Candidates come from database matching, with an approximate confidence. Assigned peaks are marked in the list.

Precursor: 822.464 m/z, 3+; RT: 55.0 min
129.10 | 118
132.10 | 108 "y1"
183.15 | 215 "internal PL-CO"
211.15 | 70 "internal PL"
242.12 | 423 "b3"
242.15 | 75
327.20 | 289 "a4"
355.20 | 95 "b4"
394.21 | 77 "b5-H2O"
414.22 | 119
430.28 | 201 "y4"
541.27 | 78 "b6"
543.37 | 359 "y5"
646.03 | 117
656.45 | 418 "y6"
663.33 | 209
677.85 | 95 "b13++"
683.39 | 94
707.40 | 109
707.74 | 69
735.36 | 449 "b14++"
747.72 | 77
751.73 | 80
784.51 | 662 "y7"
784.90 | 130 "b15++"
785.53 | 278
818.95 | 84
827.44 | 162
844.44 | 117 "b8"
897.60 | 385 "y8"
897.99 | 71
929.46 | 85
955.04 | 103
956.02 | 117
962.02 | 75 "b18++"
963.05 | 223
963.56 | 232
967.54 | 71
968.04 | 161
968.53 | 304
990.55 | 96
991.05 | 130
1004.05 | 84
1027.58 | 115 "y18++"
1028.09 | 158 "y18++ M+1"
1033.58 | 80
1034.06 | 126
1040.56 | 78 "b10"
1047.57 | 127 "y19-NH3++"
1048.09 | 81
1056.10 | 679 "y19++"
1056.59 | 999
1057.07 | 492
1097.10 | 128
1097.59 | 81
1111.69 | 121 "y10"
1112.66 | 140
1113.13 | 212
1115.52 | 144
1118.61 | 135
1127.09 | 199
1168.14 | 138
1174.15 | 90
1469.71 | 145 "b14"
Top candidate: SGPLGEFRPVNAEDVLQILRAAL
Reliability: 99%
Modified residues: none; Elemental formula: C110H181N31O33; Calculated monoisotopic mass: 2464.3438 Da; Backbone bonds with an ion: 14 of 22; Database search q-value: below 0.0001; Source protein: Alcohol dehydrogenase, iron-type, conserved site (DEACI_0748, A0A8S0W1X7); Residues: 365-387; Observed mass: 2464.370 Da; Order taken from the database: S1-P3, F7-R8, P9-V10, N11-E13, R20-A22

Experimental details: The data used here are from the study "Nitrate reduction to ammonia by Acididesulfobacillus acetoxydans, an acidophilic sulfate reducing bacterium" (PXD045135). The sample was prepared from Acididesulfobacillus acetoxydans. The digest was prepared with trypsin. Note that the data were acquired on Orbitrap Exploris 480 with HCD fragmentation.